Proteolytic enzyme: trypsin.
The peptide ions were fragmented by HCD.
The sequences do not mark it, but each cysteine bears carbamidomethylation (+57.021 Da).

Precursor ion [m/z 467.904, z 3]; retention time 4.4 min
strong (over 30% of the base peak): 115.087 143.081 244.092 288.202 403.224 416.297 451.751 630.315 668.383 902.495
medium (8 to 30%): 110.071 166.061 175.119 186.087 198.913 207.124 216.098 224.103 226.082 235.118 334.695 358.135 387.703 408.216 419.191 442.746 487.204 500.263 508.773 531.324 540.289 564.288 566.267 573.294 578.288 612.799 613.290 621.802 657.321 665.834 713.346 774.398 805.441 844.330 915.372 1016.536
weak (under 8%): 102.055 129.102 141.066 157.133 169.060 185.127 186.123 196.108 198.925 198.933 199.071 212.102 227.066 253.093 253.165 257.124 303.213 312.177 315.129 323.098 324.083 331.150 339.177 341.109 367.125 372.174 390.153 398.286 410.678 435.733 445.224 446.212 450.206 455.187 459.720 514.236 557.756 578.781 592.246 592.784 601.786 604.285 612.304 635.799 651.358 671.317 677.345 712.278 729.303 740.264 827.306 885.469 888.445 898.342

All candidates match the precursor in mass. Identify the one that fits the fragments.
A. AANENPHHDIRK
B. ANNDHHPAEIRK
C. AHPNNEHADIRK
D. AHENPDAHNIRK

A

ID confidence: almost certain, 99%
Assigned peaks: 303.213 (y2 +RK) | 416.297 (y3 +I) | 531.324 (y4 +D) | 668.383 (y5 +H) | 334.695 (y5^2) | 805.441 (y6 +H) | 403.224 (y6^2) | 902.495 (y7 +P) | 451.751 (y7^2) | 1016.536 (y8 +N) | 508.773 (y8^2) | 573.294 (y9^2 +E) | 630.315 (y10^2 +N) | 665.834 (y11^2 +A) | 143.081 (b2 +AA) | 257.124 (b3 +N) | 129.102 (y1-18) | 398.286 (y3-18) | 651.358 (y5-17) | 885.469 (y7-17) | 442.746 (y7-18^2) | 500.263 (y8-17^2) | 564.288 (y9-18^2) | 621.802 (y10-17^2) | 657.321 (y11-17^2) | 115.087 (a2) | 186.087 (int AN) | 207.124 (int PH-28) | 212.102 (int NP) | 216.098 (int NE-28) | 226.082 (int NE-18) | 235.118 (int PH) | 244.092 (int NE) | 253.093 (int HD) | 315.129 (int ANE) | 358.135 (int NEN) | 372.174 (int PHH) | 390.153 (int HHD) | 455.187 (int NENP) | 487.204 (int PHHD) | 102.055 (immonium E) | 110.071 (immonium H)